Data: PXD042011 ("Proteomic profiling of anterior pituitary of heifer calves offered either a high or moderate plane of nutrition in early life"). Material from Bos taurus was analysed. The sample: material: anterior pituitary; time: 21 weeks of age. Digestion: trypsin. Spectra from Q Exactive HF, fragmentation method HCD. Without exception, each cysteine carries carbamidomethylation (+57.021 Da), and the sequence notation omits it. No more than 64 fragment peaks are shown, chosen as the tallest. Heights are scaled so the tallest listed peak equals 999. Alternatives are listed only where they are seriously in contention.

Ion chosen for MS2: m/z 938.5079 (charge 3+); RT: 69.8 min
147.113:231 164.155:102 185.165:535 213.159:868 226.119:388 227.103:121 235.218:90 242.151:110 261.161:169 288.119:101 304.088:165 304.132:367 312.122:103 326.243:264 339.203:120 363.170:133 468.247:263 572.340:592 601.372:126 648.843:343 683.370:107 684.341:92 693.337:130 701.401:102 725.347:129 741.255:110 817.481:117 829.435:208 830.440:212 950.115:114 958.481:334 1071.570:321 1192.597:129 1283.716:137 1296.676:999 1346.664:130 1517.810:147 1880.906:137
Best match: IVIFQSKPEIQYAPQLEQEPTNLK (prob. 90%)
PTMs: none; Molecular formula: C129H205N31O39; Cleavages seen: 10 of 23; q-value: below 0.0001; From protein: Transmembrane protein 59 (TMEM59, Q3T0Q2); Residues: 177-200; Species: Bos taurus; Observed mass: 2812.502 Da; Residues whose order the peaks leave open: I1-V2, F4-Q5, S6-Q11, Y12-A13, P14-Q15, Q18-E19, P20-L23
Labelled peaks:
147.11,y_1
572.34,y_5
829.44,y_7
958.48,y_8
1071.57,y_9
1296.68,y_11
648.84,y_11++
213.16,b_2
326.24,b_3
601.37,b_5
1283.72,b_11
1517.81,b_13
683.37,y_6-H2O
185.17,a_2
226.12,internal-PQ
227.10,internal-PE
242.15,internal-IQ
261.16,internal-IF
339.20,internal-PQL
468.25,internal-PEIQ
725.35,internal-PQLEQE
830.44,y_7 isotope